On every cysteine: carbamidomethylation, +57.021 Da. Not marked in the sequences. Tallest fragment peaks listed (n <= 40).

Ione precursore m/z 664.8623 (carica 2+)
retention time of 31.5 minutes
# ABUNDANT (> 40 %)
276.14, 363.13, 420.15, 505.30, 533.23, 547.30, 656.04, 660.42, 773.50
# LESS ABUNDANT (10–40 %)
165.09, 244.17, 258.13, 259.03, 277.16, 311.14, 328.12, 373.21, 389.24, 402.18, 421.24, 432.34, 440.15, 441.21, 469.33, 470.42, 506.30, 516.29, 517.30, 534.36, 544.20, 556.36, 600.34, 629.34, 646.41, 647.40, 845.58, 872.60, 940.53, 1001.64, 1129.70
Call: QAQEVLIN[Deamidated]GLSR - confident, 98%
Modifications: deamidation on N8
Precursor error: +0.4 ppm
Share of listed intensity explained: 36%
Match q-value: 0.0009
Neutral mass: 1327.710 Da
Matched peaks: 432.34 (y_4), 547.30 (y_5 +N[Deamidated]), 660.42 (y_6 +I), 773.50 (y_7 +L), 872.60 (y_8 +V), 1001.64 (y_9 +E), 1129.70 (y_10 +Q), 328.12 (b_3 +QAQ), 556.36 (b_5 +EV), 244.17 (y_2-H2O), 311.14 (b_3-NH3), 440.15 (b_4-NH3), 656.04 (p-H2O++)

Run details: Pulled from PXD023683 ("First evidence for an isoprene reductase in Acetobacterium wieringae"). Recorded for this sample: organism: enrichment culture (Acetobacterium wieringae and Comamonas sp.); material: cells; medium: H2/bicarbonate minimal medium; treatment: isoprene; time: 10 days. Proteolysis: trypsin. Instrument: Orbitrap Fusion Lumos, HCD. Expect fragment mass errors of up to 0.5 m/z.